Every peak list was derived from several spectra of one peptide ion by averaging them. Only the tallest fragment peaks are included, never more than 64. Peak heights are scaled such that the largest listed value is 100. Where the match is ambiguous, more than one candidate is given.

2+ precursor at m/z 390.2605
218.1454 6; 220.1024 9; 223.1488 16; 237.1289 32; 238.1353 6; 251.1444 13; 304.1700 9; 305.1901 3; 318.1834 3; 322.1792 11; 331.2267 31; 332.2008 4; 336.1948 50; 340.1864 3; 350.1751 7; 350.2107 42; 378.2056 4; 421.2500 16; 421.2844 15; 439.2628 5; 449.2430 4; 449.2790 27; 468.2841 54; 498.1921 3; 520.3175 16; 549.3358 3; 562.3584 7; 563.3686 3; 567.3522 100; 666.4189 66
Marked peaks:
mz,ion
218.1454,y2+
331.2267,y3+
468.2841,y4+
567.3522,y5+
666.4189,y6+
449.2790,b4+
562.3584,b5+
421.2844,a4+
223.1488,internal-HI-CO
237.1289,internal-VH
251.1444,internal-HI
322.1792,internal-HIA
336.1948,internal-VVH
350.2107,internal-VHI
421.2500,internal-VHIA
238.1353,internal-VH iso1
563.3686,b5+ iso1
Leading candidate: LVVHIAK - 99%
Modifications: none
Monoisotopic mass: 778.5065 Da
Cleavages seen: 5 of 6

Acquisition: Sample origin: Zea mays. For these spectra the fragmentation method was CID.